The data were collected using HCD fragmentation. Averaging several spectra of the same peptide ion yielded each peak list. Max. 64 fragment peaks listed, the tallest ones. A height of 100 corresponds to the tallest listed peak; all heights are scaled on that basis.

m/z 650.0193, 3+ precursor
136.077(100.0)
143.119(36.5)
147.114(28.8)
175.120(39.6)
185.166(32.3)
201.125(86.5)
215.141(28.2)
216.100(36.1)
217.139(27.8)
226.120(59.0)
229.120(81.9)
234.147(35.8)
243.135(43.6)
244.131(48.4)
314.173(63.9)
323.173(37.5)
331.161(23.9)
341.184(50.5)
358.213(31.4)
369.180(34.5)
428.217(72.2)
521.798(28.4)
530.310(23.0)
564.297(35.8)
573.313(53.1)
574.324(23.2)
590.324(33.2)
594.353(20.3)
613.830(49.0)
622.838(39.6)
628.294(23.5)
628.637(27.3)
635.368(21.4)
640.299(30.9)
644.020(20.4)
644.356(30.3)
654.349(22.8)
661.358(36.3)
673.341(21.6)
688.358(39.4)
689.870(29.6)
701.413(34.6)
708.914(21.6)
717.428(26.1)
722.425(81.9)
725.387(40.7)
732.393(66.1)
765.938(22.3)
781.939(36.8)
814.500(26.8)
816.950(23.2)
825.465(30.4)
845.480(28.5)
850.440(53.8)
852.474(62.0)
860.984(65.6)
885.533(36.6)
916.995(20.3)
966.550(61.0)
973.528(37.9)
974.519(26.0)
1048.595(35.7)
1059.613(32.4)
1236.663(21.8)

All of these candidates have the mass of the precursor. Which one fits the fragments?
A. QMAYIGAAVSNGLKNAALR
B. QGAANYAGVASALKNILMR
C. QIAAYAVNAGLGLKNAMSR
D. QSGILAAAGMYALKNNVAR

The answer is QSGILAAAGMYALKNNVAR, option D. Number of matched b and y ions: 1 for A, 1 for B, 2 for C and 13 for D.

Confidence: near certain, 99%
Annotation:
136.077 → immonium Y
175.120 → y1
216.100 → b2
369.180 → b4-NH3
573.313 → y5
574.324 → y5 iso1
590.324 → y10 2+
644.020 → precursor-H2O 3+
644.356 → precursor-NH3 3+
654.349 → y12 2+
689.870 → y13 2+
701.413 → y6
725.387 → y14 2+
781.939 → y15 2+
814.500 → y7
885.533 → y8
974.519 → precursor 2+
1048.595 → y9
1236.663 → y11